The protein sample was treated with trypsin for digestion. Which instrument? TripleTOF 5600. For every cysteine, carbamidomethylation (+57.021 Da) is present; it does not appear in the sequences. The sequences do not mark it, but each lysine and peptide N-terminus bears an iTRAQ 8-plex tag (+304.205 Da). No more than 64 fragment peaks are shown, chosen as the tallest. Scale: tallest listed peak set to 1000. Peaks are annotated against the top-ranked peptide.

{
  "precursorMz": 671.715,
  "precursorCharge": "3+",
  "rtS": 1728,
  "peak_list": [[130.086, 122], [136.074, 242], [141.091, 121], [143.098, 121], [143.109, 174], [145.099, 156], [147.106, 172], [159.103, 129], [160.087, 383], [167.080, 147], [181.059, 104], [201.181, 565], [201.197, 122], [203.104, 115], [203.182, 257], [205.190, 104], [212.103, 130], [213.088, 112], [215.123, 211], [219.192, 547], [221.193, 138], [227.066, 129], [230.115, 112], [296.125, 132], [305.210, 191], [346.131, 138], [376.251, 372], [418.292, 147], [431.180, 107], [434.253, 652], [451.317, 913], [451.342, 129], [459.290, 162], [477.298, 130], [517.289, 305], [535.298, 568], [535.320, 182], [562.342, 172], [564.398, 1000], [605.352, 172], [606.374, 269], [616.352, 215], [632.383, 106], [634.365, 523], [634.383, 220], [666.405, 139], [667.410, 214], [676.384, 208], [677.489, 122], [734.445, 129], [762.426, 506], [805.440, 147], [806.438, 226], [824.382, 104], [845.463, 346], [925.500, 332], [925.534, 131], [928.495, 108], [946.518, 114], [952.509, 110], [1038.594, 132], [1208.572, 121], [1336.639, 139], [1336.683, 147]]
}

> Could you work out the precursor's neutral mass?
Multiplying (m/z − 1.00728) by 3 gives a neutral mass of 2012.123 Da.

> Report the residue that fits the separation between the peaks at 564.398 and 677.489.
The gap amounts to 113.091; the matching residue is leucine or isoleucine (L/I) at residue mass 113.084.

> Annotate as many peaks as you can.
y1 at 451.317, y2 at 564.398, y3 at 677.489, b1 at 434.253, b2 at 535.298, b3 at 634.365, b4 at 762.426, b8 at 1208.572, b9 at 1336.639, b2-H2O at 517.289, b3-H2O at 616.352, b5-H2O at 845.463, b6-H2O at 946.518, a3 at 606.374, cleaved tag at 305.210

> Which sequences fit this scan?
ETVQTTEDQILK, probability 0.99

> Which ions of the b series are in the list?
b1, b2, b3, b4, b8 and b9.

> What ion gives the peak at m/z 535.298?
The peak at m/z 535.298 is the ion b2, which here means the first 2 residues (ET), charge 1+.

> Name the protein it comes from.
Vinculin (Vcl, Q64727), residues 60 to 71; number of other genes with the same peptide: 1.

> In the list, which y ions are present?
y1, y2 and y3.